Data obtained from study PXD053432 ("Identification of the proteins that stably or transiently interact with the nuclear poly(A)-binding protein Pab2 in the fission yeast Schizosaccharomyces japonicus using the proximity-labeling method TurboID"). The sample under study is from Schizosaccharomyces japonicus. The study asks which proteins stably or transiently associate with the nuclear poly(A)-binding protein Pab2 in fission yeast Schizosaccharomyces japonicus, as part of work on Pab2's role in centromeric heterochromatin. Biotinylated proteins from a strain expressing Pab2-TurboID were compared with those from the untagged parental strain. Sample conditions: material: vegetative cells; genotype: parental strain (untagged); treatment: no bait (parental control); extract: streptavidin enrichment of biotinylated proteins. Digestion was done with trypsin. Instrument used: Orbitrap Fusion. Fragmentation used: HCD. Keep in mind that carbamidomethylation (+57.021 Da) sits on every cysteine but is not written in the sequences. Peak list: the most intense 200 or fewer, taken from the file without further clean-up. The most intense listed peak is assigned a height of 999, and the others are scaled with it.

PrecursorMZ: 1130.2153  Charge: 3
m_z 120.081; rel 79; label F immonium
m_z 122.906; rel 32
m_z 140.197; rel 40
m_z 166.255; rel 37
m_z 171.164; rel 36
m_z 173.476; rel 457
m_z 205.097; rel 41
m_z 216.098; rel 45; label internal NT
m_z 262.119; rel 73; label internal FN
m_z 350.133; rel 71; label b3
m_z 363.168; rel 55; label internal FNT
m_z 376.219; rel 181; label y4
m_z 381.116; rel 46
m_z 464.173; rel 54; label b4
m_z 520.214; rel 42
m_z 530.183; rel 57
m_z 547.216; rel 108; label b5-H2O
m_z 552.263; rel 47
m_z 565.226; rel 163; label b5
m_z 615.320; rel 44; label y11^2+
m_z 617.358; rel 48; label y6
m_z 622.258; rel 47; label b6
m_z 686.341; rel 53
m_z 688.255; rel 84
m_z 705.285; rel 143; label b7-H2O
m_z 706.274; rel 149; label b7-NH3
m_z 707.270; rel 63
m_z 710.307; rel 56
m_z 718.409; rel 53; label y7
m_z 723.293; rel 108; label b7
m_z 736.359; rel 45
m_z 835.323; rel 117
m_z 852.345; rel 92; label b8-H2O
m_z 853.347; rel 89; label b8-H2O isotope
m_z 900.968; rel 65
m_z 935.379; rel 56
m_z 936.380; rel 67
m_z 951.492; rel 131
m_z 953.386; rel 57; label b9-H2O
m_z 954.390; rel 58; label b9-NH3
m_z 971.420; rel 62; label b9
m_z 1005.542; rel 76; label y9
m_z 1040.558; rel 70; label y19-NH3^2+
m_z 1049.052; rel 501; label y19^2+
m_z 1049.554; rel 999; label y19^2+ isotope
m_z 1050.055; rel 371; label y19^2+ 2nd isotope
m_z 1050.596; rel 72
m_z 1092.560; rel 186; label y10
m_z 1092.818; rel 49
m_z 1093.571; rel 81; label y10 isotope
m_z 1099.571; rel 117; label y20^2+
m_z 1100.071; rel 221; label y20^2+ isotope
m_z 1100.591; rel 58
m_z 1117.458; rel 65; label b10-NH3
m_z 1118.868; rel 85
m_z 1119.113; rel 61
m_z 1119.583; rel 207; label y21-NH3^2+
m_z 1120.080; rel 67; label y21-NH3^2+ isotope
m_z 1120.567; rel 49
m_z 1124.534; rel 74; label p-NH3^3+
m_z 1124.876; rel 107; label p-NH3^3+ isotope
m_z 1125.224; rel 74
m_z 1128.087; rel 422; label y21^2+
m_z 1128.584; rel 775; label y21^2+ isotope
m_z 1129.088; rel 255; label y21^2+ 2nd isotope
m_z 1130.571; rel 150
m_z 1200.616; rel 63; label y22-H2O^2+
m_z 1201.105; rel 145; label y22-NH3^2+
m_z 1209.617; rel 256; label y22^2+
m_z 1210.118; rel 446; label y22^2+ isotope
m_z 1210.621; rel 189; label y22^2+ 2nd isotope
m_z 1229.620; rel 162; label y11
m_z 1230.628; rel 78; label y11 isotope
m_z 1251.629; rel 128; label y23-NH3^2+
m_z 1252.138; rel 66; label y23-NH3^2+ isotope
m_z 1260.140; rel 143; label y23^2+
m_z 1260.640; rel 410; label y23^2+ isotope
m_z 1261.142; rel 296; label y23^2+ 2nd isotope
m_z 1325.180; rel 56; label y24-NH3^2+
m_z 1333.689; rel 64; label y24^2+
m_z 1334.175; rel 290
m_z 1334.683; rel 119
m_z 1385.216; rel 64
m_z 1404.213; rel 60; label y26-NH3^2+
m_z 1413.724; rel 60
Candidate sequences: {"SDFNTGTFTYGTPVTNTIELHSTWTQIGTAK": 0.99}
PTMs: none
Error: -0.5 ppm
Bonds covered: 16 of 30
Organism: Schizosaccharomyces japonicus
Order not fixed by the main ion series: S1-F3, P13-L20, T23-W24, Q26-I27, G28-K31